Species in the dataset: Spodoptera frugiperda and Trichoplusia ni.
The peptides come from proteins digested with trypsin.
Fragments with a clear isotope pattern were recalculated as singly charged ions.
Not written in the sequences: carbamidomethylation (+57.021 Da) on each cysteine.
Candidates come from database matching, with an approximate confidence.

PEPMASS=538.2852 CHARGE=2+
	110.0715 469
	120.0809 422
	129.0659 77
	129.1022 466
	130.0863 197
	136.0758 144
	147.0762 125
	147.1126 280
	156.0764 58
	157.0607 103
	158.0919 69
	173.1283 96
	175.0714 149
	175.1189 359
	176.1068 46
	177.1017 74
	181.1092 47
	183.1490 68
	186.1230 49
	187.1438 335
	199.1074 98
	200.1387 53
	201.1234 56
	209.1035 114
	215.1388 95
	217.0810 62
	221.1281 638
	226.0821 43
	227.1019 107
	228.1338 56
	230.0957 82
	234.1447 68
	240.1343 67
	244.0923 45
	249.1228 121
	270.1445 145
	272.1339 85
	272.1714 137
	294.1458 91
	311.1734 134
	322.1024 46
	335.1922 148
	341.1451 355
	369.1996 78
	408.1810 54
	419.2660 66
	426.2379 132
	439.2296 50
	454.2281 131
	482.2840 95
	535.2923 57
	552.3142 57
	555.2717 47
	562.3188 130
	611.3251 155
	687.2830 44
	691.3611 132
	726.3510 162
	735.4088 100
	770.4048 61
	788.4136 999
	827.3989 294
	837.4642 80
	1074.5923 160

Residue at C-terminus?
Lysine, written K.

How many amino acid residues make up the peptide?
The peptide has 10 residues.

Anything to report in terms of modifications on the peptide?
No modification to report.

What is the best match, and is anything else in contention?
{"SSIPENITSK": 0.99}

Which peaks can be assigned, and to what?
147.1126 is y1 +K, 234.1447 is y2 +S, 335.1922 is y3 +T, 562.3188 is y5 +NI, 691.3611 is y6 +E, 788.4136 is y7 +P, 175.0714 is b2 +SS, 129.1022 is y1-H2O, 130.0863 is y1-NH3, 770.4048 is y7-H2O, 157.0607 is b2-H2O, 270.1445 is b3-H2O, 147.0762 is a2, 341.1451 is internal-PEN, 454.2281 is internal-IPEN

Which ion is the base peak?
Identity of m/z 788.4136: y7 - the last 7 residues (PENITSK), charge 1+.

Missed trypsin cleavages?
There are none.